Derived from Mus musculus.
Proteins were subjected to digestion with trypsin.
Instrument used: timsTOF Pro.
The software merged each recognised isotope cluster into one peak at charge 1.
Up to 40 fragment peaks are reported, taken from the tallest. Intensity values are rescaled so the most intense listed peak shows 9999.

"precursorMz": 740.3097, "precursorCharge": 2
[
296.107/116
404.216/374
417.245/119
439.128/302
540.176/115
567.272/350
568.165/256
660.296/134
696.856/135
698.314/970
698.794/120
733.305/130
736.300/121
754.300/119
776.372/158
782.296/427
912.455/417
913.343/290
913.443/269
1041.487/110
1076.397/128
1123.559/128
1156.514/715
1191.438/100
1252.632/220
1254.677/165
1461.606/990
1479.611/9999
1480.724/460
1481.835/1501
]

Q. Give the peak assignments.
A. 1479.611 (precursor) | 698.314 (y6) | 1156.514 (y9) | 782.296 (b5) | 912.455 (y7) | 404.216 (y4) | 567.272 (y5) | 439.128 (b3) | 913.343 (b6) | 568.165 (b4) | 660.296 (y10(2+)) | 1076.397 (b7) | 754.300 (a5) | 296.107 (a2) | 540.176 (a4) | 1041.487 (y8) | 1191.438 (b8)

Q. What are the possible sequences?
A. C[Carbamidomethyl]YDEK[hydroxyisobutyryl]MYDAAK, 0.90

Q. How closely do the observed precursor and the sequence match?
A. The calculated m/z comes out at 740.3102, for an error of -0.6 ppm.

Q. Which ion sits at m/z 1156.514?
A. The m/z 1156.514 peak is y9, meaning the last 9 residues (DEKMYDAAK), charge 1+.